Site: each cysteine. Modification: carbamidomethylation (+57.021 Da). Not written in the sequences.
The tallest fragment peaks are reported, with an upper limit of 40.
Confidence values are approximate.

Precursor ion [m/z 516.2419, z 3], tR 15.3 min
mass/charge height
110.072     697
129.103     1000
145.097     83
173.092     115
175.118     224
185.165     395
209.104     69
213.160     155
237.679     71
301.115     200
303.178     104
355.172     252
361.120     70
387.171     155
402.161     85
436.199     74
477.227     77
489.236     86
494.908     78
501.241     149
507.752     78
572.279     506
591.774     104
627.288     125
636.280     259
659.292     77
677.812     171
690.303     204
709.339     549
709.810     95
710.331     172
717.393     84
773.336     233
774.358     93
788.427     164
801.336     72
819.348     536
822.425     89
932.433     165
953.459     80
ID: KTANDMIHAENM[Oxidation]R (0.99)
Modified residues: oxidation on M12; Molecular formula: C61H103N21O22S2; Precursor mass error: +0.7 ppm; Protein: Moesin (MSN, P26038); Measured neutral mass: 1545.704 Da; Stretches of unproven order: A3-I7, A9-E10, N11-M12
Peaks accounted for:
ion	m/z
imm. H	110.072
y6-CH4SO	709.339
y5-CH4SO	572.279
y5	636.280
y6-CH4SO++	355.172
y6	773.336
y1	175.118
int(AND)	301.115
y12-CH4SO++	677.812
y6++	387.171
y4-CH4SO	501.241
y11-CH4SO++	627.288
y12++	709.810
y7-CH4SO	822.425
int(TAND)	402.161
y8-CH4SO	953.459
precursor-CH4SO+++	494.908
y11++	659.292
y3	436.199
int(NDM)	361.120

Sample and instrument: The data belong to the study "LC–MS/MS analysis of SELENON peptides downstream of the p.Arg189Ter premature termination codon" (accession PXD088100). Origin (species): Homo sapiens. Experimental condition: strain: HEK293; material: cultured cells; genotype: expressing SELENON R189* nonsense variant (FLAG-tagged); treatment: sodium selenite; dose: 1 µM; extract: FLAG immunoprecipitation, gel-separated. Cleaved with trypsin. Instrument: Q Exactive; fragmentation: HCD.